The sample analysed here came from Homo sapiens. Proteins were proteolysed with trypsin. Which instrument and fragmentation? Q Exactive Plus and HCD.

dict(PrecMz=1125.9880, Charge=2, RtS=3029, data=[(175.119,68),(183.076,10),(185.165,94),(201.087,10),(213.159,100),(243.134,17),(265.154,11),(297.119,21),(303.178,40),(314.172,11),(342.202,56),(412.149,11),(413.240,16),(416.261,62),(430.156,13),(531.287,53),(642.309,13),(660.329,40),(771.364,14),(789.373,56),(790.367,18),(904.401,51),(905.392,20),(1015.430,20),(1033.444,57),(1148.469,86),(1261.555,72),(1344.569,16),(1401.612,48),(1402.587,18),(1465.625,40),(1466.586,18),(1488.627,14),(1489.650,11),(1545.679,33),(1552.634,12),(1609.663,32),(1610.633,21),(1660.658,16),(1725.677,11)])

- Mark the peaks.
  y1 (175.119) | y2 (303.178) | y3 (416.261) | y4 (531.287) | y5 (660.329) | y6 (789.373) | y7 (904.401) | y8 (1033.444) | y9 (1148.469) | y10 (1261.555) | y13 (1552.634) | y14 (1609.663) | b2 (213.159) | b3 (342.202) | b4 (413.240) | b6 (642.309) | y6-H2O (771.364) | y8-H2O (1015.430) | y12-CH4SO (1401.612) | a2 (185.165) | internal EA-H2O (183.076) | internal EA (201.087) | internal LE (243.134) | internal LEA (314.172) | internal EAND (430.156)

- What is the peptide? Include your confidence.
  VLEANDGSGM(+15.99)LDEDEEDLQR
Match confidence: 0.99
Lower-ranked matches: nothing close

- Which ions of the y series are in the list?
  y1, y2, y3, y4, y5, y6, y7, y8, y9, y10, y13 and y14.

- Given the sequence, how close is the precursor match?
  The deviation from the calculated m/z of 1125.9870 is +0.9 ppm.

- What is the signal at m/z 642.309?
  The peak at m/z 642.309 belongs to b6, i.e. the first 6 residues (VLEAND), charge 1+.

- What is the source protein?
  Ataxin-3 (ATXN3, P54252), residues 212 to 231.